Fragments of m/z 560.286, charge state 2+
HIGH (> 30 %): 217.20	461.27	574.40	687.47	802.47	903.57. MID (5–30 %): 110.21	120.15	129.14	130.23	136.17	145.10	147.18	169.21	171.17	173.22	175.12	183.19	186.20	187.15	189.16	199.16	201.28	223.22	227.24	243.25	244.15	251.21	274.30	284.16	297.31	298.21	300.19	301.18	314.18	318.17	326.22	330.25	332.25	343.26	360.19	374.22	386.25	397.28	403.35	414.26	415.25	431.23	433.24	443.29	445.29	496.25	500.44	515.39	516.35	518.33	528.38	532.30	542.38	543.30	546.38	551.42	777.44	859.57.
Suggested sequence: TDTDILTGQR [99%]
Mods: none
Calculated monoisotopic mass: 1118.5568 Da
Bond coverage: 7 of 9
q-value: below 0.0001
Observed mass: 1118.557 Da
Interpreted peaks: 175.12: y1+, 189.16: a2+, 199.16: b2-H2O+, 217.20: b2+, 300.19: b3-H2O+, 318.17: b3+, 343.26: y3-NH3+, 360.19: y3+, 415.25: b4-H2O+, 433.24: b4+, 443.29: y4-H2O+ or y8-H2O++, 461.27: y4+, 518.33: a5+, 528.38: b5-H2O+, 546.38: b5+, 551.42: p-H2O++, 574.40: y5+, 687.47: y6+, 802.47: y7+, 903.57: y8+

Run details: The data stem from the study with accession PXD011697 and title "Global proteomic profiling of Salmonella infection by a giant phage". Conditions of this sample: organism: Salmonella enterica serovar Typhimurium; material: cells; medium: M9CA medium with glucose. The digest was prepared with trypsin. Tandem mass spectra were obtained on Orbitrap Fusion Lumos. MS2 resolution: low (0.5 m/z tolerance).